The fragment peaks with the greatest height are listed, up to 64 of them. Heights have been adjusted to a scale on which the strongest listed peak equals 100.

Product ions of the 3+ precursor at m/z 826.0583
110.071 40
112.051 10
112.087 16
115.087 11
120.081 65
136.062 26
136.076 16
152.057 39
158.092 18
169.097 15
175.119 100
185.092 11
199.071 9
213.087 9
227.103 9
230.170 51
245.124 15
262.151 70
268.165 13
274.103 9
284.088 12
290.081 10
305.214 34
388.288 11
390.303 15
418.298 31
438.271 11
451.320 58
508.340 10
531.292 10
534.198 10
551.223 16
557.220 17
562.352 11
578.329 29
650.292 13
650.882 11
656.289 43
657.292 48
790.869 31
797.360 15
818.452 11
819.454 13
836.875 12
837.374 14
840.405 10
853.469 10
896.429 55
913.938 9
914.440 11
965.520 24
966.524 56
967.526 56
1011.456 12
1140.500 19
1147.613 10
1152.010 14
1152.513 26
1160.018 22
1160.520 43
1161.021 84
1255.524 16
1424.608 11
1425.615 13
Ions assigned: 112.087 is imm. R-NH3 | 120.081 is imm. F | 158.092 is y1-NH3 | 175.119 is y1 | 245.124 is y2-NH3 | 262.151 is y2 | 305.214 is intact tag | 390.303 is a1 | 418.298 is b1 | 534.198 is y4-NH3 | 551.223 is y4 | 578.329 is b2 | 650.292 is y5 | 790.869 is b10(2+) | 797.360 is y6 | 836.875 is y13(2+) | 837.374 is y13(2+) 13C | 840.405 is b11(2+) | 896.429 is y7 | 913.938 is b12(2+) | 914.440 is b12(2+) 13C | 1011.456 is y8 | 1140.500 is y9 | 1255.524 is y10
Best candidate: [TMTpro]-LC[Carbamidomethyl]PENFRDEDVFVC[Carbamidomethyl]ESR
Confidence in the match: almost certain
Close rivals: none
Modifications: a TMTpro tag on the N-terminus, carbamidomethylation on C2 and carbamidomethylation on C14; Theoretical neutral mass: 2475.1483 Da; Mass error: +1.9 ppm; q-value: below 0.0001; From protein: Protein polybromo-1 (PBRM1, Q86U86); Residues: 1046-1062; Organism: Homo sapiens

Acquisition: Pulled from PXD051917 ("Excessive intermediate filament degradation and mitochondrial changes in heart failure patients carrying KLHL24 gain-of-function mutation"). The material is from Homo sapiens. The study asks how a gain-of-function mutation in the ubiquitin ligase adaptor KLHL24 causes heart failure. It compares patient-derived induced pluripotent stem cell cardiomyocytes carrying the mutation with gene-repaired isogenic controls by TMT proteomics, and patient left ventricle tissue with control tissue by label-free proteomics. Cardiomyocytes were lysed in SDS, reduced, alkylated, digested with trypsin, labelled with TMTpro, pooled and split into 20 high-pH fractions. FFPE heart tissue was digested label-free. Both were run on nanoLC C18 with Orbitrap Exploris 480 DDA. Proteolysis: trypsin. Precursors were fragmented using HCD; instrument: Orbitrap Exploris 480.